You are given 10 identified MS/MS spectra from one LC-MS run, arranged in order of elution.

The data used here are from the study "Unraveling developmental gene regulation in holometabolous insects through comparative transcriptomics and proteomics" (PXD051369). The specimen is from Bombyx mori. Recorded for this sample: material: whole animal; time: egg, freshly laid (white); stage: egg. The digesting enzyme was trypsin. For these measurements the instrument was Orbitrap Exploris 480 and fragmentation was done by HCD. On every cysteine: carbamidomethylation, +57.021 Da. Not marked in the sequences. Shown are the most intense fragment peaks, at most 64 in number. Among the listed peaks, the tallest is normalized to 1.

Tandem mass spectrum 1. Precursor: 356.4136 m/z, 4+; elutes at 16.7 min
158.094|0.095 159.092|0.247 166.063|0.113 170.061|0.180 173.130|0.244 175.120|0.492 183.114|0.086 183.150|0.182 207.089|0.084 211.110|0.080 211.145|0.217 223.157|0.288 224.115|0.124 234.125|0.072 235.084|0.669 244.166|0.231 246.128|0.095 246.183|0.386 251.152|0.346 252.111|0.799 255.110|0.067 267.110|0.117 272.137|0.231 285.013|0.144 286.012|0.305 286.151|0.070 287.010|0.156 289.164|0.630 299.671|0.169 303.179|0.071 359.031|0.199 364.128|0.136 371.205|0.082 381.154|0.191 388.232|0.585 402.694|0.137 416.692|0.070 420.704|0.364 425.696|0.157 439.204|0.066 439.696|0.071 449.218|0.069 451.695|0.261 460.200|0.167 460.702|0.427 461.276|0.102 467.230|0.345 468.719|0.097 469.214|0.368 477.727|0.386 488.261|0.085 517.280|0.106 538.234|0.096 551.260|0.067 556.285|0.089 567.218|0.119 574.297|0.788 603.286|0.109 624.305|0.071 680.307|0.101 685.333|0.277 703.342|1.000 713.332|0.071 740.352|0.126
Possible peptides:
#1 GSWQSHHDANQR 90%
Calculated mass: 1421.6185 Da | Mass error: +4.8 ppm | Species: Bombyx mori | Measured neutral mass: 1421.625 Da
Assigned peaks: y1 at 175.120, W immonium at 159.092, y6 at 740.352, y5 at 603.286, y9-17^2 at 538.234, y1-17 at 158.094, y4 at 488.261, y2 at 303.179, y2-17 at 286.151, y7^2 at 439.204

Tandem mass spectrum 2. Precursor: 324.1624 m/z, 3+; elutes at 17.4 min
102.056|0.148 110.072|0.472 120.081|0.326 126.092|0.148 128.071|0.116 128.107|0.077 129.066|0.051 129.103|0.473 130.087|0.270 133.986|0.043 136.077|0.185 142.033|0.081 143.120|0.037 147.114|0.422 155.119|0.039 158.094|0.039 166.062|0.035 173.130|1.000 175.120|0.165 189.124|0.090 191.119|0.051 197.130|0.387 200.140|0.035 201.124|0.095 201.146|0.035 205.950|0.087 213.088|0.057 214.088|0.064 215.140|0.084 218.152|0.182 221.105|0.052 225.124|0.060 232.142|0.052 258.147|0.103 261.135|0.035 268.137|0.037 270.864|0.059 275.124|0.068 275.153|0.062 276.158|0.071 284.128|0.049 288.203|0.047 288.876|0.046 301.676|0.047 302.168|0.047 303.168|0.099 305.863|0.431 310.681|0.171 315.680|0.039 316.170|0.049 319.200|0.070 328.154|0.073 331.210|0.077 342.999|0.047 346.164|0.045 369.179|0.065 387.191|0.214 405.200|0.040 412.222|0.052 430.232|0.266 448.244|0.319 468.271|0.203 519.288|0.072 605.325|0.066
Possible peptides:
#1 AFM[Oxidation]HHVGR 98%
Calculated mass: 969.4603 Da | Mass error: +5.2 ppm | Species: Bombyx mori | Measured neutral mass: 969.465 Da
Assigned peaks: H immonium at 110.072, F immonium at 120.081, y4 at 468.271, y1 at 175.120, y5^2 at 303.168, y3 at 331.210, y5 at 605.325, y2 at 232.142, a2 at 191.119, y1-17 at 158.094

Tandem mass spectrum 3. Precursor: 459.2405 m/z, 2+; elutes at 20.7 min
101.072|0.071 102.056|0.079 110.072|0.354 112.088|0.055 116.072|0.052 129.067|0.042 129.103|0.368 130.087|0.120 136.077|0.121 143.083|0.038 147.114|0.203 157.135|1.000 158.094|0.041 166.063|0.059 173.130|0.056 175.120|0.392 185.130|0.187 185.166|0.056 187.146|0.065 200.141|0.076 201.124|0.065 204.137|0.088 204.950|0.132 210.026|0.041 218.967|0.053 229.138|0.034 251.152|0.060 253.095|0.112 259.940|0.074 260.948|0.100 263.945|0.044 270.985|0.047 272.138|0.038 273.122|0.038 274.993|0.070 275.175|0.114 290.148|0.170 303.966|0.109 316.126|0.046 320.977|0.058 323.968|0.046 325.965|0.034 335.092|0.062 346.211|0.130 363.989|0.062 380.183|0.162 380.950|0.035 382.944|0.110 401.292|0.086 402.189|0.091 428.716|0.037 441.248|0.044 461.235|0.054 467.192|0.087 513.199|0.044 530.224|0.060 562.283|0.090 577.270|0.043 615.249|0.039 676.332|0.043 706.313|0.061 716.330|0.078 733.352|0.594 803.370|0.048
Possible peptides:
#1 AIGNTDAAGK 99%
Calculated mass: 916.4614 Da | Mass error: +5.5 ppm | Species: Bombyx mori | Measured neutral mass: 916.466 Da
Assigned peaks: a2 at 157.135, y8 at 733.352, y1-18 at 129.103, y1 at 147.114, b2 at 185.130, y4 at 346.211, y1-17 at 130.087, y3 at 275.175, y6 at 562.283, y2 at 204.137, y8-17 at 716.330, y5 at 461.235, y7 at 676.332, int(GNT) at 273.122

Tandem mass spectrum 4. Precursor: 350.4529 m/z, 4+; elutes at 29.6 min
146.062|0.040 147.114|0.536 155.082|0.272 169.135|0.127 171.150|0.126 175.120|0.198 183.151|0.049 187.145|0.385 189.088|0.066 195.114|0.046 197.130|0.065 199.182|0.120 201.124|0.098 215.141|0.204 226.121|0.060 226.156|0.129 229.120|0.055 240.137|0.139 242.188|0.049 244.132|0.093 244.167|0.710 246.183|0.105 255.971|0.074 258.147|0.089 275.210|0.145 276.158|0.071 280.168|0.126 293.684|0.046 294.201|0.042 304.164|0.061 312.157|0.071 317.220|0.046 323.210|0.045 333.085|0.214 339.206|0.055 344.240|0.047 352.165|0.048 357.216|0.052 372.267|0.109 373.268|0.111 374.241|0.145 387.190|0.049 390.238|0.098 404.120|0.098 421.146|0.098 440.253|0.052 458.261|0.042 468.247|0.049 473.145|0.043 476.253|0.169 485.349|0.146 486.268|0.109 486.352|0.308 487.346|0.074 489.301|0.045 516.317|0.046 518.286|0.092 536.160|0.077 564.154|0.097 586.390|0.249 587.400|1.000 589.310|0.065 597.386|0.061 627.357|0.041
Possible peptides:
#1 VVEKVEEPVDKK 90%
Calculated mass: 1397.7766 Da | Mass error: +4.2 ppm | Measured neutral mass: 1397.782 Da
Assigned peaks: y1 at 147.114, y2 at 275.210, a2 at 171.150, y3 at 390.238, y5^2 at 293.684

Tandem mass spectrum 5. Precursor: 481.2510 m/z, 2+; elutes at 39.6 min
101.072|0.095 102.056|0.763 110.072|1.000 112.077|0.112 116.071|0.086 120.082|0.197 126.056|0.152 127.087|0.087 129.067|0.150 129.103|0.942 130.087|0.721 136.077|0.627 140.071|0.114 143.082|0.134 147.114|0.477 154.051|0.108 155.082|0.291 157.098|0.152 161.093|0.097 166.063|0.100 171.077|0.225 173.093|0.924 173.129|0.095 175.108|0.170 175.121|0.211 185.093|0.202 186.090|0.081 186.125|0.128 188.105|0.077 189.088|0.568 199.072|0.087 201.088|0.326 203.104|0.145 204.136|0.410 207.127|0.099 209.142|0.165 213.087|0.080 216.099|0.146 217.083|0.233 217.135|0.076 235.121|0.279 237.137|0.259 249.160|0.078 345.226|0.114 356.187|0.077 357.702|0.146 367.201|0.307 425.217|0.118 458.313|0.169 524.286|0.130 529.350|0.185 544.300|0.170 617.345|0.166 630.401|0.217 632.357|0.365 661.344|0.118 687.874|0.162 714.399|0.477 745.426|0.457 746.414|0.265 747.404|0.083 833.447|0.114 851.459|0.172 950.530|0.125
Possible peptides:
#1 SEDTALVAR 90%
Calculated mass: 960.4876 Da | Mass error: -0.2 ppm | Measured neutral mass: 960.487 Da
Assigned peaks: E immonium at 102.056, a2 at 189.088, y7 at 745.426, b2 at 217.083, y6 at 630.401, y1 at 175.121, y5 at 529.350, y4 at 458.313, y3 at 345.226, b2-18 at 199.072

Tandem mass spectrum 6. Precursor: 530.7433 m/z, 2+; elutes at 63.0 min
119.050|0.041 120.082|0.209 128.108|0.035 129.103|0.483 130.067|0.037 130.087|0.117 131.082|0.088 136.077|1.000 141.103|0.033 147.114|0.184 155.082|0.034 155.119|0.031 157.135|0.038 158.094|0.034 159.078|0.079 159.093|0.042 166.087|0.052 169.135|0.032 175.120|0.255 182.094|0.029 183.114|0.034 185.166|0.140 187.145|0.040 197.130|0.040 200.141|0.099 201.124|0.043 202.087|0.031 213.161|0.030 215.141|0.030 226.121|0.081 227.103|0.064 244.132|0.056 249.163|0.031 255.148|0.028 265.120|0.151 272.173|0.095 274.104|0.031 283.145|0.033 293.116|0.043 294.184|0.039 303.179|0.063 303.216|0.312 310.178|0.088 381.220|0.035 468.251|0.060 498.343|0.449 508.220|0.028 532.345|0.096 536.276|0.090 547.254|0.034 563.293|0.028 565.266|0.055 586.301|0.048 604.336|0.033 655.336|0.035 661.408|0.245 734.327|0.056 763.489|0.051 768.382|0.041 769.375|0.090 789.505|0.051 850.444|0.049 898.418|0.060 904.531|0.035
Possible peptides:
#1 YENWSSFK 95%
Calculated mass: 1059.4662 Da | Mass error: +5.5 ppm | Measured neutral mass: 1059.472 Da
Assigned peaks: Y immonium at 136.077, y1-18 at 129.103, F immonium at 120.082, y1 at 147.114, a2 at 265.120, y1-17 at 130.087, y4 at 468.251, b2 at 293.116, W immonium at 159.093, y6 at 768.382, y2 at 294.184, y3 at 381.220

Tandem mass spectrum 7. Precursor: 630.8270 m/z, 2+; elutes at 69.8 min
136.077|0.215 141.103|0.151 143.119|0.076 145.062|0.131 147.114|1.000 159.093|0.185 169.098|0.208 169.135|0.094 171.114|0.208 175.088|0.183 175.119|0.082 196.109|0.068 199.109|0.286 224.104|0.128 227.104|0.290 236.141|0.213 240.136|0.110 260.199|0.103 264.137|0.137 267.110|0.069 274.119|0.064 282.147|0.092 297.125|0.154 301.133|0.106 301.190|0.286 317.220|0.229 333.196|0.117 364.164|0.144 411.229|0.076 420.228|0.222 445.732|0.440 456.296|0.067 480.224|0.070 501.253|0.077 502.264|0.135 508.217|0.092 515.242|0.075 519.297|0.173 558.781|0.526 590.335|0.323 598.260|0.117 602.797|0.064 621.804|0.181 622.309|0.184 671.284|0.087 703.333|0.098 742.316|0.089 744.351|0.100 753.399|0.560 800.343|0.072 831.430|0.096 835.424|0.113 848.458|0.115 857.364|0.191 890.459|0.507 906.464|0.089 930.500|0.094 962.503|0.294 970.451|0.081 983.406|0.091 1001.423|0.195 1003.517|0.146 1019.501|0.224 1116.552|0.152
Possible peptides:
#1 GTVPALEYEPGK 90%
Calculated mass: 1259.6398 Da | Mass error: -0.3 ppm | Species: Bombyx mori | Measured neutral mass: 1259.639 Da
Assigned peaks: y1 at 147.114, y3 at 301.190, Y immonium at 136.077, y9 at 1003.517, y9^2 at 502.264, y7 at 835.424, b3-18 at 240.136, int(PALEYE) at 703.333, b8 at 831.430, y8 at 906.464, int(PALE) at 411.229

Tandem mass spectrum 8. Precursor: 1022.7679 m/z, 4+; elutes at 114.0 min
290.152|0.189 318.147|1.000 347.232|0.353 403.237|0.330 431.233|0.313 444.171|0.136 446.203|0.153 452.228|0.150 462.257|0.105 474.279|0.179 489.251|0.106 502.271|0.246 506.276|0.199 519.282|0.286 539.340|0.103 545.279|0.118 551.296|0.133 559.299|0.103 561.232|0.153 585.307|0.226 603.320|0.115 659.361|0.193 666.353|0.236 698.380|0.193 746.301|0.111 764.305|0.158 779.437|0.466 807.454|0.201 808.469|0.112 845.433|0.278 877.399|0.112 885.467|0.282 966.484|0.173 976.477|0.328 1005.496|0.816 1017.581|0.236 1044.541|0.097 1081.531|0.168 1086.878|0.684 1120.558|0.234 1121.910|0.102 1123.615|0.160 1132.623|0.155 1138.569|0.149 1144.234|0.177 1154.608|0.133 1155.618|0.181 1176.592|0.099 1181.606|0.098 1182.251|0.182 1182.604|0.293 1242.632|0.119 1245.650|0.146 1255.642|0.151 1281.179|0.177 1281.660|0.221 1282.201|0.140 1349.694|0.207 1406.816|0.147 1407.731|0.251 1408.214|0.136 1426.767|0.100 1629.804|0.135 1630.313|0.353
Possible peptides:
#1 VGAPGYLATPGYQDHAEDIYNLEIRPDDIWVIPFSR 90%
Calculated mass: 4087.0116 Da | Mass error: +7.6 ppm | Measured neutral mass: 4087.042 Da
Assigned peaks: int(PGY) at 318.147, y27^3 at 1086.878, y27^2 M+1 at 1630.313, int(PGYL) at 431.233, int(PGYLA) at 502.271, y8 at 1017.581, y28^3 at 1120.558, y22^2 at 1349.694, y13^2 at 807.454, y4 at 506.276, y29^3 at 1144.234, y21^2 at 1281.179, y18^2 at 1123.615, y9 at 1132.623, int(PGYQ) at 446.203, int(PGYQD) at 561.232, y20^2 at 1245.650, y27^2 at 1629.804, b6 at 545.279, int(PGYLAT) at 603.320, y4-17 at 489.251

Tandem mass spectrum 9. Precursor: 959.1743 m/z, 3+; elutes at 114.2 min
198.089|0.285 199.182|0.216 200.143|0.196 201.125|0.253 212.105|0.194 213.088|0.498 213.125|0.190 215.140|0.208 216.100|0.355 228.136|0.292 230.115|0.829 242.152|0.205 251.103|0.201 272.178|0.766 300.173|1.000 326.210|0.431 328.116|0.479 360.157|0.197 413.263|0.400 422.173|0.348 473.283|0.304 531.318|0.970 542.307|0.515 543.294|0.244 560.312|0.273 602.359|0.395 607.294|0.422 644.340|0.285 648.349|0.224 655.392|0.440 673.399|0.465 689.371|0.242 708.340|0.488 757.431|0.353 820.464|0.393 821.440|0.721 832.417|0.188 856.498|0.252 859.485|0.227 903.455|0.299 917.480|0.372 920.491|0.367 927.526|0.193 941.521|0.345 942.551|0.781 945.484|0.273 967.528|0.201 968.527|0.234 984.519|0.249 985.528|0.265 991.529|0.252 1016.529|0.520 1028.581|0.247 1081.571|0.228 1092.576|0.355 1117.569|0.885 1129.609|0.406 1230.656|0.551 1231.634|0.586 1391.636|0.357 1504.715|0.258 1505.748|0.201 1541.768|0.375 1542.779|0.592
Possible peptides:
#1 LRDQDFGLALTPDDLLTAVITPTM[Oxidation]SR 90%
Calculated mass: 2874.4797 Da | Mass error: +7.4 ppm | Species: Bombyx mori | Measured neutral mass: 2874.501 Da
Assigned peaks: b11 at 1230.656, b9 at 1016.529, y6 at 708.340, y5 at 607.294, b10 at 1129.609, y8 at 920.491, y10 at 1092.576, y7-64 at 757.431, y8-17 at 903.455, y6-64 at 644.340, b8 at 945.484, y8-64 at 856.498, y9 at 991.529, y10-64 at 1028.581, y5-64 at 543.294, y9-64 at 927.526

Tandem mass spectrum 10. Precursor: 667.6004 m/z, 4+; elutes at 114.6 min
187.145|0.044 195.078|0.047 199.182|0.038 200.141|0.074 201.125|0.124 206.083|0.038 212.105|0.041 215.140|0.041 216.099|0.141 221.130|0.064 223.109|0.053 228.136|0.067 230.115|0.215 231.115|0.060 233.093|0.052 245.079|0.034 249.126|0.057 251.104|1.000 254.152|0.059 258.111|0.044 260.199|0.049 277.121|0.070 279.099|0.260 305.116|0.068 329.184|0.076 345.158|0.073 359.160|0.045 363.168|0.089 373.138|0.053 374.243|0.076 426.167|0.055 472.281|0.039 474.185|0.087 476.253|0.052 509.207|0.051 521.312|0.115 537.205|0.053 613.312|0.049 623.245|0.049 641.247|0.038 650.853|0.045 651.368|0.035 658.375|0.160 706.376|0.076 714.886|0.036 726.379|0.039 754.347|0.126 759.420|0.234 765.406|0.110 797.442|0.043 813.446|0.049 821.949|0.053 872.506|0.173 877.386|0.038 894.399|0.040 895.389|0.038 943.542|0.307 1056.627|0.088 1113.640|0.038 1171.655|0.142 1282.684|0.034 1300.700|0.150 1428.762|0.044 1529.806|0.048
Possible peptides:
#1 DYFTNLASLLTQEDIALTHFNLK 99%
Calculated mass: 2666.3592 Da | Mass error: +5.0 ppm | Measured neutral mass: 2666.372 Da
Assigned peaks: a2 at 251.104, y8 at 943.542, b2 at 279.099, y6 at 759.420, int(TQ) at 230.115, y7 at 872.506, y5 at 658.375, y11 at 1300.700, y10 at 1171.655, int(TN) at 216.099, b6 at 754.347, int(SL) at 201.125, y4 at 521.312, y13^2 at 765.406, int(FTN) at 363.168, y9 at 1056.627, int(TQED) at 474.185, int(TNL) at 329.184, y12-17^2 at 706.376, y3 at 374.243, int(NL-28) at 200.141, int(FTN-18) at 345.158, int(NL) at 228.136, int(FT-28) at 221.130, int(FT-18) at 231.115, int(FT) at 249.126, b3 at 426.167, y14^2 at 821.949, int(QED) at 373.138, int(FTNL) at 476.253, b4-18 at 509.207, y2 at 260.199, b5-18 at 623.245, y13 at 1529.806, y11^2 at 650.853, int(TQE) at 359.160, int(LT-28) at 187.145, y12 at 1428.762, int(QE) at 258.111, int(LT) at 215.140, int(TQ-18) at 212.105, b8-18 at 894.399, b8-17 at 895.389, y12^2 at 714.886, y11-18 at 1282.684, int(ED) at 245.079